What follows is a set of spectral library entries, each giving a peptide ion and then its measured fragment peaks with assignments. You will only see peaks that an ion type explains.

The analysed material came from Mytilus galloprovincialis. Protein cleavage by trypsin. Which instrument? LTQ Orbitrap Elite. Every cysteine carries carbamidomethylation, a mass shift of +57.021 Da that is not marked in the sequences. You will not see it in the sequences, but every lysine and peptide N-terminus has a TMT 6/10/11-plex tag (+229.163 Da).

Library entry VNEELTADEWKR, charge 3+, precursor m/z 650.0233
	102.055(9.5) = imm. E
	175.119(24.1) = y1
	230.170(100.0) = cleaved tag
	301.244(10.2) = a1
	329.239(13.1) = b1
	424.252(4.7) = y4++
	443.283(8.5) = b2
	515.352(11.4) = y2-NH3
	544.331(5.6) = a3
	572.326(18.3) = b3
	673.375(7.9) = a4
	701.369(20.7) = b4
	814.452(14.6) = b5
	962.527(11.8) = y5
	1033.564(11.3) = y6
	1101.559(11.5) = b8
	1134.611(13.0) = y7
	1247.686(8.3) = y8
How sure: almost certain

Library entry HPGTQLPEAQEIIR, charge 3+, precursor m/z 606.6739
	101.071(13.0) = imm. Q
	102.054(3.2) = imm. E
	112.086(2.9) = imm. R-NH3
	175.118(15.0) = y1
	227.102(7.0) = internal PE
	230.170(25.5) = cleaved tag
	298.139(3.3) = internal PEA
	329.145(3.9) = internal EAQ
	339.233(10.4) = a1
	367.228(46.6) = b1
	401.288(3.6) = y3
	426.198(3.7) = internal PEAQ
	521.303(6.2) = b3
	555.241(5.5) = internal PEAQE
	604.341(9.8) = b4-H2O
	622.351(7.9) = b4
	722.413(4.4) = a5
	729.424(26.2) = y6
	750.412(19.1) = b5
	858.467(23.1) = y7
	955.520(100.0) = y8
How sure: almost certain

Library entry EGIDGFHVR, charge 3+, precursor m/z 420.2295
	110.071(75.2) = imm. H
	120.081(81.4) = imm. F
	158.092(4.8) = y1-NH3
	175.119(42.9) = y1
	206.126(3.1) = y3++
	209.139(18.3) = internal HV-CO
	230.170(28.7) = cleaved tag
	237.134(13.0) = internal HV
	257.140(2.5) = internal FH-CO
	257.161(6.5) = y2-NH3
	274.187(48.8) = y2
	285.134(7.8) = internal FH
	331.218(13.4) = a1
	342.156(10.3) = internal GFH
	359.213(37.0) = b1
	388.239(16.3) = a2
	394.219(20.5) = y3-NH3
	411.246(67.7) = y3
	416.234(100.0) = b2
	457.183(7.3) = internal DGFH
	501.323(34.9) = a3
	529.318(34.0) = b3
	558.315(13.4) = y4
	598.309(3.6) = y5-NH3
	615.336(41.3) = y5
	644.345(50.1) = b4
	673.372(3.4) = a5
	701.366(33.3) = b5
	712.352(2.3) = y6-H2O
	713.334(3.2) = y6-NH3
	730.363(31.3) = y6
	882.456(1.9) = y8-H2O
	900.463(6.0) = y8
How sure: almost certain

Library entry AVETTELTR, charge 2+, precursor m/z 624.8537
	102.055(21.5) = imm. E
	112.087(6.5) = imm. R-NH3
	158.093(19.3) = y1-NH3
	175.119(71.0) = y1
	230.170(80.1) = cleaved tag
	259.140(27.6) = y2-NH3
	273.213(28.4) = a1
	301.208(29.6) = b1
	389.250(20.8) = y3
	400.276(16.0) = b2
	529.320(27.9) = b3
	612.357(10.3) = b4-H2O
	630.367(36.7) = b4
	713.402(11.1) = b5-H2O
	720.389(25.7) = y6
	731.416(31.5) = b5
	832.460(15.2) = a6
	842.447(14.8) = b6-H2O
	849.432(26.8) = y7
	860.458(100.0) = b6
	948.504(42.7) = y8
	973.536(16.2) = b7
How sure: almost certain